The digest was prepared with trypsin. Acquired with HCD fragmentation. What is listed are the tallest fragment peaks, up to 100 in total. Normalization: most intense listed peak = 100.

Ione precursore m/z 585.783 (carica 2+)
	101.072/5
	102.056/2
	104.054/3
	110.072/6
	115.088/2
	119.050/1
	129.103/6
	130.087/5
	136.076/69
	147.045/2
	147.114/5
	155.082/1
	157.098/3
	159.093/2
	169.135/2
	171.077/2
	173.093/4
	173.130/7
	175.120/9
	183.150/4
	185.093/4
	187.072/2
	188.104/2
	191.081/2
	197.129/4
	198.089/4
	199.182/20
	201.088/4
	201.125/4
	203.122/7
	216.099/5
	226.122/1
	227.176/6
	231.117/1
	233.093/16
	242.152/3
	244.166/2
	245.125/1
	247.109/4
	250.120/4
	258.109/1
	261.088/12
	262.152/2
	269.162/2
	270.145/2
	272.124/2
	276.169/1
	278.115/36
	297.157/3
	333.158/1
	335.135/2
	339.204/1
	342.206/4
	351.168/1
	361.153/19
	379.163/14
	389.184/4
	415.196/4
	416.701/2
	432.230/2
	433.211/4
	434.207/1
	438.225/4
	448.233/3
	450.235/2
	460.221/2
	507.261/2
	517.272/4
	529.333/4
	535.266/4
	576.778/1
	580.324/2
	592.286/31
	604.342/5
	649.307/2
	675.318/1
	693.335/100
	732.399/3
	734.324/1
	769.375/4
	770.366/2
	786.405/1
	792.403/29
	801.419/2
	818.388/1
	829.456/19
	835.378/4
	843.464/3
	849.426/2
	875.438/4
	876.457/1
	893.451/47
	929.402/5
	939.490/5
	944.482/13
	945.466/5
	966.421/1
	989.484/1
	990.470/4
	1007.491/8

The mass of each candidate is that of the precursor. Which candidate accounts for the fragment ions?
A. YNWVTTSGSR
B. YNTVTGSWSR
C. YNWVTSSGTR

Pick B, YNTVTGSWSR. b and y ions matched to peaks: 6 for A, 11 for B and 6 for C.

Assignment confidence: 0.99
Ion assignments: 136.076 (immonium Y), 159.093 (immonium W), 173.130 (TV-CO internal), 175.120 (y1), 188.104 (NT-CO internal), 198.089 (NT-H2O internal), 201.125 (TV internal), 216.099 (NT internal), 245.125 (y2-NH3), 250.120 (a2), 261.088 (b2-NH3), 262.152 (y2), 278.115 (b2), 351.168 (a3), 361.153 (b3-H2O), 379.163 (b3), 438.225 (y8-H2O^2), 448.233 (y3), 460.221 (b4-H2O), 535.266 (y4), 576.778 (p-H2O^2), 592.286 (y5), 675.318 (y6-H2O), 693.335 (y6), 792.403 (y7), 875.438 (y8-H2O), 893.451 (y8), 989.484 (y9-H2O), 990.470 (y9-NH3), 1007.491 (y9)